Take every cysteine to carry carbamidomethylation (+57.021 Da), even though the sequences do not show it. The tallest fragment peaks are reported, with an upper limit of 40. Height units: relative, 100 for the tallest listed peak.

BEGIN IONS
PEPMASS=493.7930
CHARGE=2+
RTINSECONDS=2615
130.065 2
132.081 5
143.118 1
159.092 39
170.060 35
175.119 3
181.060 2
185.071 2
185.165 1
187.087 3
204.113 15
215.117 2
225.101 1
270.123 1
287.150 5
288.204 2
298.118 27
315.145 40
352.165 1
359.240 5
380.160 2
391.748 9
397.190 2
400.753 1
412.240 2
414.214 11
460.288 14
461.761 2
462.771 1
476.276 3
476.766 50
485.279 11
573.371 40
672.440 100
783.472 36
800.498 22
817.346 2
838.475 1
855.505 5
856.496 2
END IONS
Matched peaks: 175.119 -> y1; 288.204 -> y2; 359.240 -> y3; 460.288 -> y4; 573.371 -> y5; 672.440 -> y6; 800.498 -> y7; 400.753 -> y7++; 315.145 -> b2; 414.214 -> b3; 783.472 -> y7-NH3; 391.748 -> y7-H2O++; 298.118 -> b2-NH3; 397.190 -> b3-NH3; 287.150 -> a2; 485.279 -> precursor-NH3++; 159.092 -> immonium W
Potential peptides:
- WQVLTALR (99%)
PTMs: none; Chemical formula: C46H75N13O11; Backbone bonds with an ion: 7 of 7; Precursor neutral mass: 985.571 Da; Stretches of unproven order: none

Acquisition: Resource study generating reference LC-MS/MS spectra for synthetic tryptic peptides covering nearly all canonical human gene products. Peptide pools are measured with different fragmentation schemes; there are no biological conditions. Experimental condition: run type: standard. Precursor fragmentation: HCD. Material: synthetic peptides.